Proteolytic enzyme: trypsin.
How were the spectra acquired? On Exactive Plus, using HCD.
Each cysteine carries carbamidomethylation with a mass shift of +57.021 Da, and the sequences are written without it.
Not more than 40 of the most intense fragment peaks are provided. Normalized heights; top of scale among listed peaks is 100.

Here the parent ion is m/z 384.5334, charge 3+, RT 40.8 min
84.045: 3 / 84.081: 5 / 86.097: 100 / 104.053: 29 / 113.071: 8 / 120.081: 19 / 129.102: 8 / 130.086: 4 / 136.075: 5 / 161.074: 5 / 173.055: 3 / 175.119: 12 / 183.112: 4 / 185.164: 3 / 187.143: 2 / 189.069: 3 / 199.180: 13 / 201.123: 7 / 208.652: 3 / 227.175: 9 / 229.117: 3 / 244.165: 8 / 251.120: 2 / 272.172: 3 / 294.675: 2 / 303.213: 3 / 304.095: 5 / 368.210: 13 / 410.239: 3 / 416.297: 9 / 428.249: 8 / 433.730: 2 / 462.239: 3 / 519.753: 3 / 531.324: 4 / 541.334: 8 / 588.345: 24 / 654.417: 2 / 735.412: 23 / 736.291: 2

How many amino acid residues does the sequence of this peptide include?
10 residues in total.

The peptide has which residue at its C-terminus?
The residue is arginine (R).

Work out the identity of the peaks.
y1 +R at 175.119 | y2 +K at 303.213 | y3 +I at 416.297 | y3++ at 208.652 | y4 +D at 531.324 | y5 +G at 588.345 | y5++ at 294.675 | y6 +F at 735.412 | y6++ at 368.210 | y7++ +M at 433.730 | y8++ +G at 462.239 | y9++ +N[+0.9840] at 519.753 | b2 +IN[+0.9840] at 229.117 | b7 at 736.291 | a2 at 201.123 | int. GM-CO at 161.074 | int. N[+0.9840]G at 173.055 | int. GM at 189.069 | int. N[+0.9840]GM at 304.095 | imm. K-NH3 at 84.081 | imm. L/I at 86.097 | imm. M at 104.053 | imm. F at 120.081

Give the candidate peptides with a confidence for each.
IN[+0.9840]GMFGDIKR
Assignment confidence: 99%

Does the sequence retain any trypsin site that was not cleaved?
It contains 1, located after K9.

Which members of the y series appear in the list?
y1, y2, y3, y4, y5, y6, y7, y8 and y9.

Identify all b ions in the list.
b2 and b7.